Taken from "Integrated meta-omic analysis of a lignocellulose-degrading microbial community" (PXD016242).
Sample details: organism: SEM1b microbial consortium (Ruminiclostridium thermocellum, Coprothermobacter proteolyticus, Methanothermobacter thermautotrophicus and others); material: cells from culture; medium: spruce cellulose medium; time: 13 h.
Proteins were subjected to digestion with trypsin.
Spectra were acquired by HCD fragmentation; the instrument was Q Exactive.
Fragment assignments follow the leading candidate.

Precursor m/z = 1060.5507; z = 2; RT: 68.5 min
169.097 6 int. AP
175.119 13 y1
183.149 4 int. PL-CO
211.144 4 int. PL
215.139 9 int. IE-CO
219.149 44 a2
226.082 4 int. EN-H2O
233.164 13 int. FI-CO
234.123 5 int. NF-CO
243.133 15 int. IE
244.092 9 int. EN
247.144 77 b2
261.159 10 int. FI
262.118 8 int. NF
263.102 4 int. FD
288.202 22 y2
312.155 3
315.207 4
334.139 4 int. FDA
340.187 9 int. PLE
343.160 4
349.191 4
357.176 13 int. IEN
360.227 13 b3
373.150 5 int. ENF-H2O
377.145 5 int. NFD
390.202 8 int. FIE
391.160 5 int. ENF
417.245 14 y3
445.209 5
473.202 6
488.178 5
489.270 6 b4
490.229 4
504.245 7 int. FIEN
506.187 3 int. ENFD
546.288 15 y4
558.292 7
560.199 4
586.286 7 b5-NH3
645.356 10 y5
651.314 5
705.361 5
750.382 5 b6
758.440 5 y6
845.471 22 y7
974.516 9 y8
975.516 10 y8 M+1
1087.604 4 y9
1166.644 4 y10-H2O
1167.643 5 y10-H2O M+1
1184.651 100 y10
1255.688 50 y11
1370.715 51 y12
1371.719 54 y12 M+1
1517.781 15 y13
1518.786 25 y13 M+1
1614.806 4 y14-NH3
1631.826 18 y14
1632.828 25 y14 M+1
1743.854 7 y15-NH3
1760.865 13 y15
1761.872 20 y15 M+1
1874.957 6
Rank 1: VFIENFDAPLESLVEELR
ID confidence: 0.99
PTMs: none | Chemical formula: C97H150N22O31 | Monoisotopic mass: 2119.0837 Da | Precursor mass error: +1.5 ppm | Share of listed intensity explained: 93% | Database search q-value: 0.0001 | Protein match: H+transporting two-sector ATPase C (AC39) subunit (Cthe_2265, A3DHN8) | Organism: Acetivibrio thermocellus